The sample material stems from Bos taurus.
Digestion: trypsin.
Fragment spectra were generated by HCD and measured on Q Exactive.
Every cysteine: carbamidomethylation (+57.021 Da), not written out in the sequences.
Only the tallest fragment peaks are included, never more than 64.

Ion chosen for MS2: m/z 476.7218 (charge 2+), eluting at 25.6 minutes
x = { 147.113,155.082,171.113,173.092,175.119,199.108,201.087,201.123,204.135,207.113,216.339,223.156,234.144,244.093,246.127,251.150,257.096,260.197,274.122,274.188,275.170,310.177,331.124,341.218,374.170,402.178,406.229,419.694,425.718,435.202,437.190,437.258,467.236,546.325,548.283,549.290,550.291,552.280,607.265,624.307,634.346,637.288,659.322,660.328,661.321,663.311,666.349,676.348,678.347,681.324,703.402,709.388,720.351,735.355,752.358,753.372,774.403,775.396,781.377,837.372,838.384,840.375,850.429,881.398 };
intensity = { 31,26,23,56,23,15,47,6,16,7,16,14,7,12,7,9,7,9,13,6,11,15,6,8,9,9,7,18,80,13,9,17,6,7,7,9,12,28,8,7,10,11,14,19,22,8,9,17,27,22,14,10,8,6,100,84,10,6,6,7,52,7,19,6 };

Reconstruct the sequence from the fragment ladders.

The precursor at m/z 476.7218, charge 2+, has a neutral mass of 951.429 Da.

y series | from C-terminus | start H2O + H+ (19.018):
y1 175.119: +156.101 = R
y2 274.188: +99.069 = V
y3 437.258: +163.070 = Y
y4 552.280: +115.022 = D
y5 681.324: +129.044 = E
y6 752.358: +71.034 = A
y7 881.398: +129.040 = E
From the last y ion to the intact peptide (MH+): 71.04 = A

The match is the peptide AEAEDYVR. Its calculated mass is 951.430 Da.

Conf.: 0.99
Fragment ions:
173.092: a2
175.119: y1
201.087: b2
274.188: y2
437.258: y3
552.280: y4
663.311: y5-18
681.324: y5
752.358: y6
881.398: y7